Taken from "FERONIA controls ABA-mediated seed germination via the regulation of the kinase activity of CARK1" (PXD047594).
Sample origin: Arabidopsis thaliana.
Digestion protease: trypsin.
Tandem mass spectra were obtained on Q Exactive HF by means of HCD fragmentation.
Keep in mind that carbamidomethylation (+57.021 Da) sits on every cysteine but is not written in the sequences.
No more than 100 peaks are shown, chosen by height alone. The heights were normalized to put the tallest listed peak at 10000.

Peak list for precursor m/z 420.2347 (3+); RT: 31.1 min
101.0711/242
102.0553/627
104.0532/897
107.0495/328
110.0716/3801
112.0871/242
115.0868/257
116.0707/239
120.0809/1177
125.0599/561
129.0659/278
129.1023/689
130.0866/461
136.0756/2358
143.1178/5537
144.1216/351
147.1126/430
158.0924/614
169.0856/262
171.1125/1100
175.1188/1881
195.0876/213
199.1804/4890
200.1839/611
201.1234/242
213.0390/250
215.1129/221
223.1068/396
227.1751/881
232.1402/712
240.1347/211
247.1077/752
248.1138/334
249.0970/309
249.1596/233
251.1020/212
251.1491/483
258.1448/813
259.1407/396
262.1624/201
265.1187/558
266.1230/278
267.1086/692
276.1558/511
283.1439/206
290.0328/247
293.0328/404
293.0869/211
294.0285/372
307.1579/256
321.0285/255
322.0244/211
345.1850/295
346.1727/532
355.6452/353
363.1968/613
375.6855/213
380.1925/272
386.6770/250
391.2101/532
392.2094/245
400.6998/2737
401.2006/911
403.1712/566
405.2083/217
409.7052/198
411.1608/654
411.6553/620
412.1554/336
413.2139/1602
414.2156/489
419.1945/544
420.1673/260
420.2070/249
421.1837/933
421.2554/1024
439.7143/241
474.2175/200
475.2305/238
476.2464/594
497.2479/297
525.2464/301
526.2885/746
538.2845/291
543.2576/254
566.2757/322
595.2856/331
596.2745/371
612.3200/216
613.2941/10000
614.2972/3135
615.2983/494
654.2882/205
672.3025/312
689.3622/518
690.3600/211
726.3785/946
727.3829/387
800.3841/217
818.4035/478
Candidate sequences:
  AAKGLEYLHEK, 0.90
Modifications: none
Formula: C57H91N15O17
Calculated monoisotopic mass: 1257.6717 Da
Precursor mass error: +8.4 ppm
Matched intensity: 24%
Backbone bonds with an ion: 5 of 10
Ions assigned: 102.0553 (Imm-E), 110.0716 (Imm-H), 115.0868 (a2), 129.1023 (y1-H2O), 130.0866 (y1-NH3), 136.0756 (Imm-Y), 147.1126 (y1), 258.1448 (y2-H2O), 276.1558 (y2), 345.1850 (y5++), 380.1925 (LHE internal), 400.6998 (y6-H2O++), 401.2006 (y6-H2O++ M+1), 409.7052 (y6++), 413.2139 (y3), 414.2156 (YLH internal), 543.2576 (EYLH internal), 689.3622 (y5), 690.3600 (y5 M+1), 818.4035 (y6)